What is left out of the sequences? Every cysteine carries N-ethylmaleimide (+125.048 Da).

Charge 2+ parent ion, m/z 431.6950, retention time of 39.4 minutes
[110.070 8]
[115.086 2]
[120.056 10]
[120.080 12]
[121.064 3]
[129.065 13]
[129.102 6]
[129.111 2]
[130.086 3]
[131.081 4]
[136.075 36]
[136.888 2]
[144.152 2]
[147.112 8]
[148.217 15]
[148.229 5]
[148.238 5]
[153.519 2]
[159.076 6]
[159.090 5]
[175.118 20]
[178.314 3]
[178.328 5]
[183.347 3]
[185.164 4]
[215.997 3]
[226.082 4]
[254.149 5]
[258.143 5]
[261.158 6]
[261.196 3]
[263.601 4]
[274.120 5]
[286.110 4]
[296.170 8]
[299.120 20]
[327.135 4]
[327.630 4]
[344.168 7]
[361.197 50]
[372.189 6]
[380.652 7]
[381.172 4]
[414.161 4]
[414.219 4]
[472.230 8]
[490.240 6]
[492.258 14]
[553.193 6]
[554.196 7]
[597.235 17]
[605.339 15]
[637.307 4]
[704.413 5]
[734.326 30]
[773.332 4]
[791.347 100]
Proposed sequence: AGN(-17.03)FEWR
Probability correct: 90%
Alternative assignments: none found
PTMs: ammonia loss on N3; Molecular formula: C40H51N11O11; Precursor error: -1.7 ppm; Backbone bonds with an ion: 6 of 6
Annotated peaks:
[110.070 8] (none)
[115.086 2] (none)
[120.056 10] (none)
[120.080 12] (Imm-F)
[121.064 3] (none)
[129.065 13] (b2)
[129.102 6] (none)
[129.111 2] (none)
[130.086 3] (none)
[131.081 4] (none)
[136.075 36] (none)
[136.888 2] (none)
[144.152 2] (none)
[147.112 8] (none)
[148.217 15] (none)
[148.229 5] (none)
[148.238 5] (none)
[153.519 2] (none)
[159.076 6] (none)
[159.090 5] (Imm-W)
[175.118 20] (y1)
[178.314 3] (none)
[178.328 5] (none)
[183.347 3] (none)
[185.164 4] (none)
[215.997 3] (none)
[226.082 4] (b3)
[254.149 5] (none)
[258.143 5] (none)
[261.158 6] (none)
[261.196 3] (none)
[263.601 4] (none)
[274.120 5] (none)
[286.110 4] (none)
[296.170 8] (none)
[299.120 20] (none)
[327.135 4] (none)
[327.630 4] (none)
[344.168 7] (y2-NH3)
[361.197 50] (y2)
[372.189 6] (none)
[380.652 7] (none)
[381.172 4] (none)
[414.161 4] (none)
[414.219 4] (none)
[472.230 8] (y3-H2O)
[490.240 6] (y3)
[492.258 14] (none)
[553.193 6] (none)
[554.196 7] (none)
[597.235 17] (none)
[605.339 15] (none)
[637.307 4] (y4)
[704.413 5] (none)
[734.326 30] (y5)
[773.332 4] (y6-H2O)
[791.347 100] (y6)

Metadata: Species in the dataset: Yarrowia lipolytica and Rhodotorula toruloides. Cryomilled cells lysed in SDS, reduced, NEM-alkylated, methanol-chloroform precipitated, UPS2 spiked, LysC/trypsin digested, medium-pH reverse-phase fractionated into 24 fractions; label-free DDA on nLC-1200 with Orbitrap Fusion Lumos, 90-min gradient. Experimental condition: strain: IFO0880; material: cells; method: label-free data-dependent acquisition, Orbitrap Fusion Lumos. Protease used: trypsin. Spectra were acquired by HCD fragmentation.